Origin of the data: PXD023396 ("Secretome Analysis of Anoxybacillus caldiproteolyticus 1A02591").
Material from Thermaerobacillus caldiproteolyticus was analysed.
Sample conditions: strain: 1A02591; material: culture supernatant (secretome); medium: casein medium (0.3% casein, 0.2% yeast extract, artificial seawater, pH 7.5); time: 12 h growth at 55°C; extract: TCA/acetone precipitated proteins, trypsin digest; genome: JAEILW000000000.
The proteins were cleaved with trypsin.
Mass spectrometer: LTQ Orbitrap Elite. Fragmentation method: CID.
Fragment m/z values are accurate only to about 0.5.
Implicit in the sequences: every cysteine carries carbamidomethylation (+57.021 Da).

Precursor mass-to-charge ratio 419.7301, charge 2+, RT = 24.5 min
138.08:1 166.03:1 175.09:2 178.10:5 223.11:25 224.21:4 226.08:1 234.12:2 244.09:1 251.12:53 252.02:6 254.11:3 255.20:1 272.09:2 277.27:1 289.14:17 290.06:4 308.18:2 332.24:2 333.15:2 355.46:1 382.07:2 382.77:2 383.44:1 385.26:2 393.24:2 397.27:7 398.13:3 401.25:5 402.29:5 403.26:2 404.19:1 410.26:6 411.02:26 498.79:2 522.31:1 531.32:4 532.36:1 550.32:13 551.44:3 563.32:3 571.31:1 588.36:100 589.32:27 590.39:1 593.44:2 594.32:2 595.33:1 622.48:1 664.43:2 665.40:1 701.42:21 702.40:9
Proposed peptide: HLGIENR
How sure: 98%
PTMs: none | Chemical formula: C35H59N13O11 | Theoretical neutral mass: 837.4457 Da | Mass error: -0.1 ppm | Intensity explained: 79% | Bonds covered: 5 of 6
Assignments:
- y1, 175.09
- y2, 289.14
- y4, 531.32
- y5, 588.36
- y6, 701.42
- b2, 251.12
- b3, 308.18
- b5, 550.32
- b6, 664.43
- y2-NH3, 272.09
- y3-NH3, 401.25
- a2, 223.11
- parent-H2O++, 411.02
- b5 iso1, 551.44
- y5 iso1, 589.32
- y6 iso1, 702.40